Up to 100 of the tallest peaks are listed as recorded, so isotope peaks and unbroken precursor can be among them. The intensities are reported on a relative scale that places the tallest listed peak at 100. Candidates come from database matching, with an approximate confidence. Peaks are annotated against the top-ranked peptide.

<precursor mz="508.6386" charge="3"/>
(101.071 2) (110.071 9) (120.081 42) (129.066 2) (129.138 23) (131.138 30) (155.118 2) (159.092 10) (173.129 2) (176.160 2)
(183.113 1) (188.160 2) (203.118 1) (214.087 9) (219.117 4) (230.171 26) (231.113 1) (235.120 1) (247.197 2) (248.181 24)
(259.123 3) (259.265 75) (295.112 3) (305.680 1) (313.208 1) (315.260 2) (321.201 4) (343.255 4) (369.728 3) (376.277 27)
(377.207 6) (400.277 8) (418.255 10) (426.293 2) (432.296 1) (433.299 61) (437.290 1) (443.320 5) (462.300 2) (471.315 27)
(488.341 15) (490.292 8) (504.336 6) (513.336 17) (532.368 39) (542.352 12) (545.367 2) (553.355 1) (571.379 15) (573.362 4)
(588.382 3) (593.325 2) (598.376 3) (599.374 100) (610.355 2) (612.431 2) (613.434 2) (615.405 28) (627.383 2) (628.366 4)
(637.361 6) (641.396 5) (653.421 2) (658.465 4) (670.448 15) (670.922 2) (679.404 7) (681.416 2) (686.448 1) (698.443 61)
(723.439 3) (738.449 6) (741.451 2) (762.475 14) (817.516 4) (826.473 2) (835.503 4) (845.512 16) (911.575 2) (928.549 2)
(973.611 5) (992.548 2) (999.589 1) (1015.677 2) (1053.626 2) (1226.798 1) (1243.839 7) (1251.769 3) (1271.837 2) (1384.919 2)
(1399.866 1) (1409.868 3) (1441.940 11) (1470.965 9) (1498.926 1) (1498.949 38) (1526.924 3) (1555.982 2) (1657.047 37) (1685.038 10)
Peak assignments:
376.277  y1 +K(+229.16)
433.299  y2 +G
532.368  y3 +V
679.404  y4 +M(+15.99)
826.473  y5 +F
343.255  b1 +(+229.16)-L
400.277  b2 +G
471.315  b3 +A
599.374  b4 +Q
698.443  b5 +V
845.512  b6 +F
992.548  b7 +M(+15.99)
615.405  y4-CH4SO
762.475  y5-CH4SO
681.416  b5-NH3
928.549  b7-CH4SO
315.260  a1
443.320  a3
571.379  a4
670.448  a5
817.516  a6
129.066  internal GA
295.112  internal FM(+15.99)
101.071  Imm-Q
120.081  Imm-F
230.171  tag ion
129.138  reporter
131.138  reporter
What it could be:
1. (+229.16)-LGAQVFM(+15.99)VGK(+229.16) [99%]
PTMs: a TMT 6/10/11-plex tag on the N-terminus, oxidation on M7 and a TMT 6/10/11-plex tag on K10
Elemental formula: C64[13C]8H120N14[15N]2O17S
Intensity explained: 56%
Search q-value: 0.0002
Species: Bacillus subtilis

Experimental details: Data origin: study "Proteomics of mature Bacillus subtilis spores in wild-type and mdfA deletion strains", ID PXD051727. Sampled organism(s): Bacillus subtilis PY79. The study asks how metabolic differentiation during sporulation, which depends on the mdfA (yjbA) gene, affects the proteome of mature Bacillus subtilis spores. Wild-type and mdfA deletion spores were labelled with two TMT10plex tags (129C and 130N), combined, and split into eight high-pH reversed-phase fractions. Sample conditions: strain: PY79; material: mature spores; extract: high pH reversed-phase peptide fraction; fraction: 8. Protein cleavage by trypsin. Which instrument? Orbitrap Fusion.